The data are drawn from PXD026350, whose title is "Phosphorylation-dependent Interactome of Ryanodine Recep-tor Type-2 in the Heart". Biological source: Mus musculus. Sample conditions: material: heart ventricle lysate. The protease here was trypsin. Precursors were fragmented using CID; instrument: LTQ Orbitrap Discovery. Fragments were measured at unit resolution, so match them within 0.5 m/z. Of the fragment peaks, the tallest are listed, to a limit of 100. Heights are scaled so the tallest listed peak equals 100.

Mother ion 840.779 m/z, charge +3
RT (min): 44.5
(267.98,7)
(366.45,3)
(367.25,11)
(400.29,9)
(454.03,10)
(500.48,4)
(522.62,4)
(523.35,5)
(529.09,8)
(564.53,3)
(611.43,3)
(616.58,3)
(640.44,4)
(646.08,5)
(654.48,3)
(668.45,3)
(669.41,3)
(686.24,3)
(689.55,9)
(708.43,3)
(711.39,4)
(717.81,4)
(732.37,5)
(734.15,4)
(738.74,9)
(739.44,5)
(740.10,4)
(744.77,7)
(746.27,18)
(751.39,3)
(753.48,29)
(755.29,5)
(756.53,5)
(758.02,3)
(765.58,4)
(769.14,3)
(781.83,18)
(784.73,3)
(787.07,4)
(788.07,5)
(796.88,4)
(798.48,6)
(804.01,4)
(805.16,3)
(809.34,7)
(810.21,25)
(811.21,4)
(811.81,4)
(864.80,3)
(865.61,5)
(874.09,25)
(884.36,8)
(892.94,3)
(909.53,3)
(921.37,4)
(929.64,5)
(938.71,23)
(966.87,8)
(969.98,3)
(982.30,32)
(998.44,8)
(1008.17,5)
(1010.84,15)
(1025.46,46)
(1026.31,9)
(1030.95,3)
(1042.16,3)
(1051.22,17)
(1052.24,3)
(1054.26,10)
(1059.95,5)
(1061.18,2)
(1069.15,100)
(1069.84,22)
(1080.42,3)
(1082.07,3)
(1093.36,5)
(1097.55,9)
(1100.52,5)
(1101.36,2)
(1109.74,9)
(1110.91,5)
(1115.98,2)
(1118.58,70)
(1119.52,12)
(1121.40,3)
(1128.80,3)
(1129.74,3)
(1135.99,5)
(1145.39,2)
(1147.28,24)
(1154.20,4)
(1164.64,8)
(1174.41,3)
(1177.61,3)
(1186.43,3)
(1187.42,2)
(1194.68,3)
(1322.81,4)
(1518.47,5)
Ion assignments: {"367.25": "b(3)-NH3", "400.29": "y(6)++", "454.03": "y(11)-H2O+++ or b(4)-NH3", "646.08": "y(10)++", "668.45": "y(5)-H2O", "689.55": "y(11)++", "746.27": "y(19)+++ or a(7)", "753.48": "y(12)++", "810.21": "y(13)++", "874.09": "y(14)++", "884.36": "b(8)-H2O", "938.71": "y(15)++", "982.30": "y(16)++", "998.44": "b(9)-NH3", "1025.46": "y(17)++", "1069.15": "y(18)++", "1109.74": "y(19)-H2O++ or y(9)-H2O", "1118.58": "y(19)++", "1164.64": "b(20)-H2O++"}
Best match: [+57.0215]-QVVSSSEQLQSYQAEIIELRR, likely
Measured neutral mass: 2519.315 Da